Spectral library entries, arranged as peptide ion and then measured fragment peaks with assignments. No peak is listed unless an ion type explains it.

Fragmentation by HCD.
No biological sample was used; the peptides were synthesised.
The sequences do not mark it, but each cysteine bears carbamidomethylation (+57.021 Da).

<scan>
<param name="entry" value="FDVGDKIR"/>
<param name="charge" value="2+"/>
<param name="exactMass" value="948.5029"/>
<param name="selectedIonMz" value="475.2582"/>
<mz>120.081 175.119 235.108 263.103 272.124 288.203 294.677 334.176 344.211 362.171 401.725 416.298 466.254 531.325 534.220 571.320 588.347 687.415 775.399 802.443</mz>
<rel_int>19 6 15 38 1 3 3 1 100 5 30 11 15 6 3 1 54 32 2 12</rel_int>
<ion>"F immonium" "y1" "a2" "b2" "int(DVG)" "y2" "y5++" "a3" "y6++" "b3" "y7++" "y3" "p-H2O++" "y4" "b5" "y5-NH3" "y5" "y6" "b7" "y7"</ion>
</scan>
Est. probability: 0.99

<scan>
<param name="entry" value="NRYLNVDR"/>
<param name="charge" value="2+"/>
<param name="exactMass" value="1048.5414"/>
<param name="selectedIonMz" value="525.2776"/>
<mz>112.086 136.075 158.092 175.119 254.125 271.151 273.119 468.255 503.254 516.765 547.299 616.339 661.342 760.411 779.405 858.406 875.437</mz>
<rel_int>2 4 2 55 6 6 5 3 5 100 2 3 4 5 13 3 56</rel_int>
<ion>"R-NH3 immonium" "Y immonium" "y1-NH3" "y1" "b2-NH3" "b2" "y2-NH3" "y7++" "y4" "p-NH3++" "b4" "y5" "b5" "b6" "y6" "b7-NH3" "b7"</ion>
</scan>
Est. probability: 0.99

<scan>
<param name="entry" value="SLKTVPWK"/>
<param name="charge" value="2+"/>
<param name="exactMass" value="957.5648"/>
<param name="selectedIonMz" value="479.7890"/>
<mz>129.102 130.086 147.113 159.092 173.128 201.123 242.186 256.145 284.139 311.207 313.698 329.218 333.192 370.727 371.217 379.731 406.738 412.257 426.271 427.269 430.243 436.273 470.785 501.342 511.325 529.332 608.374 612.351 626.388 630.360 740.444 758.456 784.473 794.456 812.466</mz>
<rel_int>73 8 32 4 66 26 3 2 8 2 2 8 9 3 14 100 3 2 2 2 58 14 30 2 16 17 3 10 7 71 5 76 3 10 17</rel_int>
<ion>"y1-H2O" "y1-NH3" "y1" "W immonium" "a2" "b2" "int(LK)" "int(PW-CO)" "int(PW)" "b3-H2O" "b6++" "b3" "y2" "y6-H2O++" "y6-NH3++" "y6++" "b7++" "b4-H2O" "int(KTVP)" "y7-H2O++" "y3" "y7++" "p-H2O++" "a5" "b5-H2O" "b5" "b6-H2O" "y5-H2O" "b6" "y5" "y6-H2O" "y6" "a7" "b7-H2O" "b7"</ion>
</scan>
Est. probability: 0.99